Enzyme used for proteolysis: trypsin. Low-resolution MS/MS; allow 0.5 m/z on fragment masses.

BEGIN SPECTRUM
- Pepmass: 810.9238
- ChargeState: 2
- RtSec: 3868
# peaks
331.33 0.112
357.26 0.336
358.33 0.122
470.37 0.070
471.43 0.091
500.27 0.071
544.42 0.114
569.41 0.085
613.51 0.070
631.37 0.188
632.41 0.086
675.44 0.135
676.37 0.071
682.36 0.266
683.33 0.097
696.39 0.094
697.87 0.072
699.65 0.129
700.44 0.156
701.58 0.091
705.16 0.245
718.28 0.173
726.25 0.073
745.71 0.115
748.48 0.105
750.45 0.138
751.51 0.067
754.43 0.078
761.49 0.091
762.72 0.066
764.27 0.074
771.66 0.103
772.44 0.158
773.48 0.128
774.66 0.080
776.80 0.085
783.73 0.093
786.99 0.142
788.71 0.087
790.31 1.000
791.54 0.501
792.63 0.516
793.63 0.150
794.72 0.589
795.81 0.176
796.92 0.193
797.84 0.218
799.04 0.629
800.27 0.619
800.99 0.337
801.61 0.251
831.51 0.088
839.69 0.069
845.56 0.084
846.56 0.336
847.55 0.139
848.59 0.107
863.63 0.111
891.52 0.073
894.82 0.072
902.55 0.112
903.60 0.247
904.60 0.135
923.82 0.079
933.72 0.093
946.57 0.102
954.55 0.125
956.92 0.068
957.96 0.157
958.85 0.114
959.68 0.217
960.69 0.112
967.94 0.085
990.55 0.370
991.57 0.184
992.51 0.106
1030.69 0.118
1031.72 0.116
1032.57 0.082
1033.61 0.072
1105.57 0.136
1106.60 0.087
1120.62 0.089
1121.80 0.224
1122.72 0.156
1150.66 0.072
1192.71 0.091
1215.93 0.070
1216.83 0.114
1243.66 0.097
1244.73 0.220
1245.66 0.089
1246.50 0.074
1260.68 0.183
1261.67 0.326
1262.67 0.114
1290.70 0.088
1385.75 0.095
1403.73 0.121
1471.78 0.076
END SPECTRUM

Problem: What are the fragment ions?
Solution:
m/z 331.33: y3
m/z 544.42: y5
m/z 675.44: y6
m/z 790.31: y7
m/z 903.60: y8
m/z 990.55: y9
m/z 1121.80: y10
m/z 1192.71: y11
m/z 705.16: y13^2
m/z 761.49: y14^2
m/z 500.27: b5
m/z 631.37: b6
m/z 718.28: b7
m/z 831.51: b8
m/z 946.57: b9
m/z 1290.70: b12
m/z 1403.73: b13
m/z 772.44: y7-18
m/z 613.51: b6-18
m/z 700.44: b7-18
m/z 1385.75: b13-18
m/z 632.41: b6 iso1
m/z 676.37: y6 iso1
m/z 701.58: b7-18 iso1
m/z 904.60: y8 iso1
m/z 991.57: y9 iso1
m/z 1122.72: y10 iso1

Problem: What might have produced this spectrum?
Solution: VISEAMSIDMNVLAK
Confidence: very strong, 99%
Alternative assignments: none